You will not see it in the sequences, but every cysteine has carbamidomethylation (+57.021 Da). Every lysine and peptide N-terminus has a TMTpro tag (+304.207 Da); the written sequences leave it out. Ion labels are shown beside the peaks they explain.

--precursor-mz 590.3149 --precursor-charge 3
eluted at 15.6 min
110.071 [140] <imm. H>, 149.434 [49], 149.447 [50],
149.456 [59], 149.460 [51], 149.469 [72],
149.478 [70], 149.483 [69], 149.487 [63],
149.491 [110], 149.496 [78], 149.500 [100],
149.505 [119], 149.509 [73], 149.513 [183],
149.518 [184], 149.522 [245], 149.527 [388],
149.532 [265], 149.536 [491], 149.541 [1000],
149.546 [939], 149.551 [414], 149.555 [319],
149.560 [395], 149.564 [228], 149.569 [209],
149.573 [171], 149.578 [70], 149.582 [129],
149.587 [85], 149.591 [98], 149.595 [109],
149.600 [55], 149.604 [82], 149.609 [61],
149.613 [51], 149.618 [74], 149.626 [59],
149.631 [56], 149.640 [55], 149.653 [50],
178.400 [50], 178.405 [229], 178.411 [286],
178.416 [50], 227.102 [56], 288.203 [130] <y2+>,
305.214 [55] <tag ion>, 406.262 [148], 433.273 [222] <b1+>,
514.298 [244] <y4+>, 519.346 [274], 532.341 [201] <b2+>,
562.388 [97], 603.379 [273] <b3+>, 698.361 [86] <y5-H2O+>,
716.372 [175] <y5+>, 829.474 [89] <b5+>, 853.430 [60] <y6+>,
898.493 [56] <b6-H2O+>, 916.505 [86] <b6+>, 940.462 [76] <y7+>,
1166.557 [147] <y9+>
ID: QVAPESHW[Oxidation]PELR 90%
Modifications: oxidation on W8
Calculated monoisotopic mass: 1767.9229 Da
Explained intensity: 19%
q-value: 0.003
From protein: Diphosphomevalonate decarboxylase (MVD, P53602)

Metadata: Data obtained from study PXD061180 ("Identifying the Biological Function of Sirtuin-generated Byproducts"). The analysed material came from Homo sapiens. Recorded for this sample: strain: HCT116; material: cell lysate; extract: soluble fraction after 48-58 °C heat gradient; multiplexed treatments: water control, O-acetyl-ADP-ribose, ADP-ribose, nicotinamide, NAD, AMP (1 mM each). The peptides result from digestion with trypsin. The instrument in this experiment was Orbitrap Fusion Lumos; ions were fragmented by HCD.